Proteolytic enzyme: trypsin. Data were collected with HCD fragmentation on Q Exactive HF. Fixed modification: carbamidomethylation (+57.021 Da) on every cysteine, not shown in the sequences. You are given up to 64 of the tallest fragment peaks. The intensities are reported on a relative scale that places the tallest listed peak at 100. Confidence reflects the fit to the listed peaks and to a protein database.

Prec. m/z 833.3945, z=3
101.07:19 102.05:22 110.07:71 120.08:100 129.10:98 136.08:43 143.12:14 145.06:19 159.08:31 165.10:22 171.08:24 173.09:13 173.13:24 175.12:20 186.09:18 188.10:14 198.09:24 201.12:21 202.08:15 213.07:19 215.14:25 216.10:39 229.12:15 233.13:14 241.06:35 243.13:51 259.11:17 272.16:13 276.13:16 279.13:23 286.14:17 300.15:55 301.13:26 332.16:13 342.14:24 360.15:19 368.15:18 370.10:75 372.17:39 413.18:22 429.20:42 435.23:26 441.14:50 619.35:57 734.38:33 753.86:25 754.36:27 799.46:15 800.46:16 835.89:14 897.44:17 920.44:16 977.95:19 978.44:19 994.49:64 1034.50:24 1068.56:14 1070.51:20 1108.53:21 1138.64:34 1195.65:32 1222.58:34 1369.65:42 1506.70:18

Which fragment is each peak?
120.08 = imm F, 110.07 = imm H, 994.49 = y8, 619.35 = y5, 300.15 = int ALD, 136.08 = imm Y, 1369.65 = y11, 1222.58 = y10, 734.38 = y6, 754.36 = y12^2 M+1, 435.23 = y3, 753.86 = y12^2, 1034.50 = y17^2, 342.14 = b4-H2O, 279.13 = y2, 1108.53 = y9, 977.95 = y16^2, 360.15 = b4, 145.06 = b2, 1506.70 = y12, 897.44 = y7, 286.14 = int DAV, 920.44 = y15^2, 332.16 = a4

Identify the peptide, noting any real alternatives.
GSNTALDAVYHFNNPYDAIRPY, probability 0.99